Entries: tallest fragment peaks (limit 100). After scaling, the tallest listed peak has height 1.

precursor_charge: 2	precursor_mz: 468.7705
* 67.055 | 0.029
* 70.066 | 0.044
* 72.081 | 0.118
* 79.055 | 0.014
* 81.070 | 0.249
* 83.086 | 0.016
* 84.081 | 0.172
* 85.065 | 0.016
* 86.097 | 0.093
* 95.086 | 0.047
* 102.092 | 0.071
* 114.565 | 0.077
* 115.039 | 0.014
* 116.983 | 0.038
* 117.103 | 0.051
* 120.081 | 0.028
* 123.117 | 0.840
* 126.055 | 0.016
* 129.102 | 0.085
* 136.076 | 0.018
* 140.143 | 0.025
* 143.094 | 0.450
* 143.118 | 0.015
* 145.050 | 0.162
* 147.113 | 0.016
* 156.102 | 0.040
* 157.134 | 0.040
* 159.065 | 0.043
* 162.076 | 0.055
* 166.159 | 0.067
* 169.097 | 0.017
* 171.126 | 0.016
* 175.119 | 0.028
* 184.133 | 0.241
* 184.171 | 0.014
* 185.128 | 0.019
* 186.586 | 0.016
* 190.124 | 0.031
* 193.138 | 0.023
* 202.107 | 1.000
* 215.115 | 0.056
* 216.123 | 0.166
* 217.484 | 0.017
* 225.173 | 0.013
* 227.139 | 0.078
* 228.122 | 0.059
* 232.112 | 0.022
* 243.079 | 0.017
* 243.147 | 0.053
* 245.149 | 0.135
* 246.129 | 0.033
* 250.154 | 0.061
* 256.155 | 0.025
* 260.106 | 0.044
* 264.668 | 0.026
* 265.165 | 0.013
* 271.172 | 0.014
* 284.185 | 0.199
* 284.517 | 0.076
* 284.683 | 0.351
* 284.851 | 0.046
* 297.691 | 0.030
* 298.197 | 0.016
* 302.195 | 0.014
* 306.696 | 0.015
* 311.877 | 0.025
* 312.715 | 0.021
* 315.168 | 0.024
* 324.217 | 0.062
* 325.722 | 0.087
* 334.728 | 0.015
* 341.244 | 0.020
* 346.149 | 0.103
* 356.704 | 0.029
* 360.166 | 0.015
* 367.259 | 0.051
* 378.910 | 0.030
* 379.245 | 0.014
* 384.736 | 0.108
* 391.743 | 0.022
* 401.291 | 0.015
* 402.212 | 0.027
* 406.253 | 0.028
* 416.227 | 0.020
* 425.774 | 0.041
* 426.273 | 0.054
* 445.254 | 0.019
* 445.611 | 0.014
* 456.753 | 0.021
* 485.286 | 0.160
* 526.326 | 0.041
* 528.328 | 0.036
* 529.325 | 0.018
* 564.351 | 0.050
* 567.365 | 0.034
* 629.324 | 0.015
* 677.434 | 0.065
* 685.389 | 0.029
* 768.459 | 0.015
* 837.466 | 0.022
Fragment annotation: 175.119 [y1], 401.291 [y3], 564.351 [y4], 677.434 [y5], 837.466 [y6], 260.106 [b2], 232.112 [a2], 72.081 [imm(V)], 86.097 [imm(L/I)], 136.076 [imm(Y)]
Best candidate: VC(cam)LYLLR (prob. 90%)
Calculated monoisotopic mass: 935.5263 Da
Error: +0.2 ppm
Protein match: RPN1 N-terminal domain-containing protein (Esi_0044_0001, D8LN95)
Location: 317-323
Protein's organism: Ectocarpus siliculosus
Measured neutral mass: 935.526 Da
Residues whose order the peaks leave open: none

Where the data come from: Biological source: Ectocarpus siliculosus. The sample: strain: Ec32; material: histones from isolated nuclei; extract: acid-extracted histones, SDS-PAGE gel band, protease digest. Proteins were proteolysed with trypsin. The mass spectrometer used was Q Exactive HF-X, with HCD as the fragmentation method.